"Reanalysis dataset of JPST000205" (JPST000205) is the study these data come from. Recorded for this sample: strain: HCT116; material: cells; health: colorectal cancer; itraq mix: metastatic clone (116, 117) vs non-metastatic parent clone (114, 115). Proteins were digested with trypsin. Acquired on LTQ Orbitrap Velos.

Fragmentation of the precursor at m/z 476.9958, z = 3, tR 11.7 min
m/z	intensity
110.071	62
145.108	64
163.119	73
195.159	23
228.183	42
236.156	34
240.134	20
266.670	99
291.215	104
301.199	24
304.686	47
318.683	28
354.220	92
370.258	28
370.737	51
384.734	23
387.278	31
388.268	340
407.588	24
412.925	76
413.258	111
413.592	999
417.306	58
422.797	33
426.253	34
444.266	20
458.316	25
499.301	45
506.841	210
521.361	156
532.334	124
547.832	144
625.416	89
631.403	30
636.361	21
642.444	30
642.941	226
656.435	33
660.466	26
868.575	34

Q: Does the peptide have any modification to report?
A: Yes, as follows: an iTRAQ 4-plex tag on the N-terminus, an iTRAQ 4-plex tag on K1, an iTRAQ 4-plex tag on K6 and an iTRAQ 4-plex tag on K8.

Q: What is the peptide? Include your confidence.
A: (itraq4)-K(itraq4)PAALK(itraq4)PK(itraq4) (0.99)

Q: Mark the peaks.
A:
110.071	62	?
145.108	64	tag ion
163.119	73	?
195.159	23	?
228.183	42	?
236.156	34	?
240.134	20	int PAA
266.670	99	?
291.215	104	y1
301.199	24	?
304.686	47	?
318.683	28	?
354.220	92	?
370.258	28	y2-H2O
370.737	51	?
384.734	23	?
387.278	31	y4 2+
388.268	340	y2
407.588	24	?
412.925	76	?
413.258	111	?
413.592	999	?
417.306	58	b1
422.797	33	y5 2+
426.253	34	?
444.266	20	?
458.316	25	y6 2+
499.301	45	?
506.841	210	y7 2+
521.361	156	b6 2+
532.334	124	?
547.832	144	?
625.416	89	int PAALK(itraq4)
631.403	30	?
636.361	21	?
642.444	30	?
642.941	226	?
656.435	33	b4
660.466	26	y3
868.575	34	?